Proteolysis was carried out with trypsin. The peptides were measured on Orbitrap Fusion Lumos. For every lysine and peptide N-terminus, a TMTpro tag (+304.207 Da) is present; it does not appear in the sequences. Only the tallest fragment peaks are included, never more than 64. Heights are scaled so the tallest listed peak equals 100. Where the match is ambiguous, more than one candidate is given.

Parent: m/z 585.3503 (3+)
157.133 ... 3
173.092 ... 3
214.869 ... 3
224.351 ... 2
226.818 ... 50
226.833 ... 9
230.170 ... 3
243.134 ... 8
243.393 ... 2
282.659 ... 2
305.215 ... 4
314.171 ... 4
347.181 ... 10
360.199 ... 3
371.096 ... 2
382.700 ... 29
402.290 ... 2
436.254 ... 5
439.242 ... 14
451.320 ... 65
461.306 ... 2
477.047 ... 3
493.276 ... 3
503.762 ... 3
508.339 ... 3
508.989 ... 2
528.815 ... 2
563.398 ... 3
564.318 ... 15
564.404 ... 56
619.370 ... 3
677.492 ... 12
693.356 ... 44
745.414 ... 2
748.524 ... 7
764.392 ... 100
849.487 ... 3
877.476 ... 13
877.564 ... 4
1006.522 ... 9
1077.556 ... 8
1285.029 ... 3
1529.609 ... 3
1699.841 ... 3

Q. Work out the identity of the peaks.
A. 305.215 [tag ion], 314.171 [AIE internal], 451.320 [y1+], 564.404 [y2+], 677.492 [y3+], 748.524 [y4+], 849.487 [a6+], 877.476 [b6+], 877.564 [y5+], 1006.522 [b7+], 1077.556 [b8+]

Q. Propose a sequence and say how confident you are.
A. GAIEMAEAILK - confident, 99%

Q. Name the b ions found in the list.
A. b6, b7 and b8.

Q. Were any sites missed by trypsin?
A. None present.